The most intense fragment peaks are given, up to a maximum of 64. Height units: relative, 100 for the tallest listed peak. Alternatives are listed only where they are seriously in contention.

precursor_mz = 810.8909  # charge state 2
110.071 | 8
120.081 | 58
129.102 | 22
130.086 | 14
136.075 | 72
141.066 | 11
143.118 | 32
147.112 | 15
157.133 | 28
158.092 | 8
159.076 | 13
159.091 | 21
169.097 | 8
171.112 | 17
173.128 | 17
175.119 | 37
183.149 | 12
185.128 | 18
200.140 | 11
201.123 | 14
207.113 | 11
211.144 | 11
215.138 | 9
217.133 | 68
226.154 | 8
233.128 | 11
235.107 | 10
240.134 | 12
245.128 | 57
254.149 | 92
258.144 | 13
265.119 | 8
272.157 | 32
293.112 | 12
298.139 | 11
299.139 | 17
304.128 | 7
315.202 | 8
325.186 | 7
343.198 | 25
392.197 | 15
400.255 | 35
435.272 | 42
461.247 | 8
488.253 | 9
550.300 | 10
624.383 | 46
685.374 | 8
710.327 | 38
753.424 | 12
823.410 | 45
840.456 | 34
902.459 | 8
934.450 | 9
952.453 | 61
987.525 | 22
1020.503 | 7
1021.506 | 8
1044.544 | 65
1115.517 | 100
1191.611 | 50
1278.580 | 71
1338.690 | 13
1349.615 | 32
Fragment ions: y1 = 175.119, y3 = 435.272, y4 = 550.300, y5 = 710.327, y6 = 823.410, y7 = 952.453, y8 = 1115.517, y9 = 1278.580, y10 = 1349.615, b2 = 159.076, b3 = 272.157, b4 = 343.198, y1-NH3 = 158.092, y7-H2O = 934.450, b2-H2O = 141.066, b3-H2O = 254.149, b4-H2O = 325.186, b5-H2O = 488.253, a4 = 315.202, int(LA-CO) = 157.133, int(LA) = 185.128, int(AY-CO) = 207.113, int(TL) = 215.138, int(AY) = 235.107, int(YE-CO) = 265.119, int(YE) = 293.112, immonium F = 120.081, immonium Y = 136.075
Peptide call: GTLAYYEIC[Carbamidomethyl]DFLR (high)
Molecular formula: C74H109N17O22S | Protein: Chitinase-3-like protein 1 (CHI3L1, P36222) | Residues: 292-304 | Organism: Homo sapiens | Stretches of unproven order: G1-T2, F11-L12

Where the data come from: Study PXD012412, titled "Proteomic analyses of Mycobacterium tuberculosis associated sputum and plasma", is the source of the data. The study covers Mycobacterium tuberculosis and Homo sapiens. The sample: extract: FASP tryptic digest. Proteolysis was carried out with trypsin. Spectra were recorded on Q Exactive using HCD fragmentation.